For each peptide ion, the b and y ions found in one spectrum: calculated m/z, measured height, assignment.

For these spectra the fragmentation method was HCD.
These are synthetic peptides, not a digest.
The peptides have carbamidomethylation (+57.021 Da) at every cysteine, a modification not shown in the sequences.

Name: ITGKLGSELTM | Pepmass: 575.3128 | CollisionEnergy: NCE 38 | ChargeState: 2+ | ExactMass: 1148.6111
251.106;100.0 y2+,150.058;96.3 y1+,786.436;44.5 b8+,215.139;43.7 b2+,400.255;20.9 b4+,513.340;16.1 b5+
935.487;12.1 y9+,1036.534;10.5 y10+,657.393;10.5 b7+,899.520;9.4 b9+,570.361;7.2 b6+,393.721;4.2 b8++
878.465;1.9 y8+,1000.567;1.7 b10+,364.190;1.6 y3+,272.160;1.2 b3+,500.787;1.1 b10++
//

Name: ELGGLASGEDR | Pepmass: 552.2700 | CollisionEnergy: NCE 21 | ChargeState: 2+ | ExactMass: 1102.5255
634.279;100.0 y6+,563.242;87.2 y5+,861.406;55.1 y9+,476.210;31.9 y4+,243.134;27.8 b2+,747.363;25.9 y7+
470.261;14.1 b5+,431.207;11.8 y9++,804.385;8.8 y8+,541.298;8.5 b6+,357.177;6.1 b4+,290.146;5.8 y2+
487.749;5.0 y10++,300.155;3.1 b3+,628.330;2.9 b7+,374.185;2.9 y7++,175.119;2.8 y1+,419.188;2.6 y3+
402.696;2.3 y8++,814.394;0.8 b9+,929.421;0.6 b10+,317.643;0.4 y6++
//

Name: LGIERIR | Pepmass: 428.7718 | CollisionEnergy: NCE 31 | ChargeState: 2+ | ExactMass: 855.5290
175.119;100.0 y1+,372.230;76.5 y6++,569.341;54.8 b5+,171.113;49.2 b2+,743.452;27.5 y6+,343.719;22.9 y5++
288.203;21.1 y2+,682.425;19.0 b6+,573.347;15.2 y4+,444.304;13.8 y3+,284.197;9.5 b3+,287.177;7.3 y4++
686.431;7.0 y5+,413.239;6.5 b4+,285.174;1.0 b5++
//

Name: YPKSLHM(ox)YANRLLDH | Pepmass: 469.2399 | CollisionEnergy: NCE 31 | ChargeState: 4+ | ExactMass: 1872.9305
570.963;100.0 y14+++,156.077;88.2 y1+,538.612;48.6 y13+++,743.367;29.1 y12++,574.779;27.1 y9++,501.262;24.9 y8++
429.208;22.1 y10+++,271.104;19.0 y2+,495.914;16.2 y12+++,363.700;13.8 b6++,643.309;13.3 y10++,261.123;11.7 b2+
419.730;7.3 y7++,807.414;6.2 y13++,384.188;5.9 y3+,437.218;5.7 b7++,838.453;5.6 y7+,573.628;5.3 b14+++
327.190;4.3 y5++,699.851;4.2 y11++,497.272;3.7 y4+,767.416;3.4 y6+,1001.516;3.4 y8+,589.334;2.9 b5+
476.250;2.3 b4+,466.903;1.8 y11+++,726.393;1.8 b6+,1148.552;1.7 y9+,459.896;1.7 b11+++,653.373;1.6 y5+
389.218;1.5 b3+,295.171;1.0 b5++
//

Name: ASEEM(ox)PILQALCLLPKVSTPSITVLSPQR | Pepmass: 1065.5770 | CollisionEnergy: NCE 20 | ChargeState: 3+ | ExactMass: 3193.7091
1316.267;100.0 y24++,564.197;59.1 b5+,805.467;52.9 y15++,1090.627;24.7 y20++,1154.656;23.2 y21++,1097.631;22.2 y10+
1285.711;17.2 y12+,1389.785;15.5 y25++,998.567;13.8 y18++,862.009;13.7 y16++,1199.598;13.5 b11+,887.418;11.6 b8+
774.334;9.9 b7+,1015.477;9.9 b9+,417.162;9.2 b4+,1198.679;8.0 y11+,1585.796;7.8 b14+,1086.514;7.6 b10+
549.319;7.4 y10++,1384.779;6.2 y13+,487.262;6.0 y4+,175.119;6.0 y1+,1098.076;5.6 b20++
//

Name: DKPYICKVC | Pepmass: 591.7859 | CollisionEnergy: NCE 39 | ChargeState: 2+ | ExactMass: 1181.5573
179.048;100.0 y1+,566.242;39.5 y4+,406.212;34.9 y3+,679.327;22.0 y5+,244.129;18.4 b2+,470.225;15.3 y7++
278.117;15.1 y2+,842.390;12.7 y6+,939.443;12.3 y7+,341.182;3.3 b3+,617.329;3.1 b5+,504.245;1.6 b4+
777.360;1.4 b6+,905.455;1.3 b7+,421.699;1.0 y6++,1004.523;0.6 b8+
//

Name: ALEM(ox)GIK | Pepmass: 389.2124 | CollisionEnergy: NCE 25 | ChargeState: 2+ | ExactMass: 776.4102
593.296;100.0 y5+,185.128;21.5 b2+,706.380;18.3 y6+,353.694;17.0 y6++,464.254;12.8 y4+,317.218;6.3 y3+
147.113;5.7 y1+,314.171;1.2 b3+,518.228;0.9 b5+,297.152;0.9 y5++,260.197;0.9 y2+,631.312;0.5 b6+
461.206;0.4 b4+
//

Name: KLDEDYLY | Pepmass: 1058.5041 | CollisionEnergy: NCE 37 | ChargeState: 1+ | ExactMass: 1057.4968
601.283;100.0 b5+,357.213;91.5 b3+,486.256;72.2 b4+,242.186;43.4 b2+,764.346;30.0 b6+,182.081;19.5 y1+
295.165;15.7 y2+
//

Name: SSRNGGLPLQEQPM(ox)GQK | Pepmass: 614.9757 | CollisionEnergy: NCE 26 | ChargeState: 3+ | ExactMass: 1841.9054
672.342;100.0 b7+,576.281;52.3 y5+,586.292;42.1 y10++,385.201;34.8 b8++,833.382;31.5 y7+,882.479;25.1 b9+
961.441;25.0 y8+,505.773;15.3 b10++,704.340;11.7 y6+,570.294;10.9 b11++,441.743;9.6 b9++,1010.538;9.5 b10+
559.258;8.8 b6+,481.224;7.4 y8++,769.395;7.2 b8+,1074.525;6.9 y9+,147.113;6.6 y1+,288.644;5.3 y5++
332.193;5.1 y3+,1139.580;3.5 b11+,634.323;3.4 b12++,1267.639;3.0 b12+,336.675;2.7 b7++,1171.578;2.5 y10+
479.228;2.3 y4+,502.237;1.8 b5+,848.907;1.5 b16++,280.133;1.4 b6++,352.673;1.2 y6++,784.878;1.1 b15++
834.928;1.1 y15++
//

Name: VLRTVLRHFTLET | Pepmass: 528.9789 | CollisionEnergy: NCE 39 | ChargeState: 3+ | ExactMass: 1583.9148
120.066;100.0 y1+,612.372;79.0 b10++,488.314;76.6 b8++,419.785;34.0 b7++,561.848;34.0 b9++,668.914;27.2 b11++
733.436;25.3 b12++,369.261;11.3 b3+,838.562;8.2 b7+,682.461;7.3 b6+,213.160;6.9 b2+,569.377;6.0 b5+
470.309;4.5 b4+,249.108;2.1 y2+,743.430;1.1 y12++
//

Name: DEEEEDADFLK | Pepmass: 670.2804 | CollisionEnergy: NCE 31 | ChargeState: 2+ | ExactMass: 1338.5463
245.077;100.0 b2+,966.441;62.9 y8+,837.399;58.0 y7+,1095.484;47.3 y9+,708.356;44.1 y6+,147.113;38.5 y1+
374.119;30.6 b3+,407.265;29.2 y3+,593.329;28.3 y5+,260.197;23.6 y2+,522.292;21.5 y4+,503.162;11.0 b4+
419.203;4.2 y7++
//